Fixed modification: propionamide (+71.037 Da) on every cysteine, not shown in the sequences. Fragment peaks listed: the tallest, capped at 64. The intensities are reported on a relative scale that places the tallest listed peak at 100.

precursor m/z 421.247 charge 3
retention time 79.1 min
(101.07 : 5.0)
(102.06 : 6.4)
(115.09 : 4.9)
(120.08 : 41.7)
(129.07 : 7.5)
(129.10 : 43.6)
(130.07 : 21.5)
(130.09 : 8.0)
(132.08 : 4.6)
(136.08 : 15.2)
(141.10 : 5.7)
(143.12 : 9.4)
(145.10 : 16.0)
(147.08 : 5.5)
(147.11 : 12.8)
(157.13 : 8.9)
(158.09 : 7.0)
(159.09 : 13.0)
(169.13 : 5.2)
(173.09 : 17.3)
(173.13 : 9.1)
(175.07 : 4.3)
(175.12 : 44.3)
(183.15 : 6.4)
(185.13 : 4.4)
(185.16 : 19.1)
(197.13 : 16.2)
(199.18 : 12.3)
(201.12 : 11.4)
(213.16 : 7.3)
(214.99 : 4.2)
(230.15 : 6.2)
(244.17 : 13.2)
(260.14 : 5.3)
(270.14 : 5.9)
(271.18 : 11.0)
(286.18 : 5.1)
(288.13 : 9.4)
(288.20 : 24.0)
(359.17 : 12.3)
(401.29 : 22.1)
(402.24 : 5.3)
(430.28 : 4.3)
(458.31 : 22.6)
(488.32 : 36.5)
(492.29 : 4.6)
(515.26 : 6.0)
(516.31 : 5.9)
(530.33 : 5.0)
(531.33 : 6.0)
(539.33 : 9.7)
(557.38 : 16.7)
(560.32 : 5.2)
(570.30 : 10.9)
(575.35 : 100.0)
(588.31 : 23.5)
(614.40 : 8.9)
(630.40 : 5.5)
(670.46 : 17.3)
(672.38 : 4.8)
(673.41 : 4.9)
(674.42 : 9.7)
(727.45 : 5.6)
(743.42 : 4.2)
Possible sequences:
- TKTWAVSSILR, 98%
Mods: none
Peak assignments: 158.09 y1-NH3, 159.09 Imm-W, 175.12 y1, 230.15 b2, 271.18 y2-NH3, 288.20 y2, 359.17 int TWA, 401.29 y3, 488.32 y4, 560.32 a5, 570.30 b5-H2O, 575.35 y5, 588.31 b5, 674.42 y6, 727.45 y7-H2O

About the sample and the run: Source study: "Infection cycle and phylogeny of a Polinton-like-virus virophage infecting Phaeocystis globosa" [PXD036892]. Conditions of this sample: method: Q Exactive HF. The protease here was trypsin. Peptides were fragmented with HCD.